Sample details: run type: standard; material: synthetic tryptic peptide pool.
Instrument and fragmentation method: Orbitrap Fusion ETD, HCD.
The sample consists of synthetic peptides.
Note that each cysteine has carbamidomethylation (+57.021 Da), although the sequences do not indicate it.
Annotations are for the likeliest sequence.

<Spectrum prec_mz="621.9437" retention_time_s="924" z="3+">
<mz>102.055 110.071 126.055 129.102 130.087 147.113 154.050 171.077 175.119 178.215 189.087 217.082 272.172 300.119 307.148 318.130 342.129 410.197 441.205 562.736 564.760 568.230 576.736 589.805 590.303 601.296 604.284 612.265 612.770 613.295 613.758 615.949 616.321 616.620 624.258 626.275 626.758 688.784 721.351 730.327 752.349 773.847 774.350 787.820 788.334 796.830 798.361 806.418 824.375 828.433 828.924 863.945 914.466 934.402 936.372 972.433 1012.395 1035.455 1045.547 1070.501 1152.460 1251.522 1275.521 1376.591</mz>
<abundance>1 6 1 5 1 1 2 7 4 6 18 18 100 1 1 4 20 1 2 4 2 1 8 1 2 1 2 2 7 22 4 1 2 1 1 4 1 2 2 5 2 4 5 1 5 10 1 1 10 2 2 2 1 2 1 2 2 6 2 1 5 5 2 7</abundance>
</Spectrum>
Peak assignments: 102.055 -> imm(E), 110.071 -> imm(H), 175.119 -> y1, 189.087 -> a2, 217.082 -> b2, 272.172 -> y2, 300.119 -> b3-H2O, 307.148 -> y5^2, 318.130 -> b3, 342.129 -> int PED, 441.205 -> int VPED, 576.736 -> b10^2, 613.295 -> y5, 615.949 -> precursor-H2O^3, 626.275 -> b11^2, 730.327 -> y12^2, 773.847 -> y13^2, 774.350 -> y13^2 iso1, 787.820 -> b14-H2O^2, 796.830 -> b14^2, 824.375 -> y14^2, 1152.460 -> b10, 1251.522 -> b11
Sequence: SETSTDEHQHVPEDPR
Reliability: 90%
Monoisotopic mass: 1862.8031 Da | Bonds covered: 7 of 15 | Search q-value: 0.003 | Neutral mass: 1862.809 Da | Termini: one end was not made by the enzyme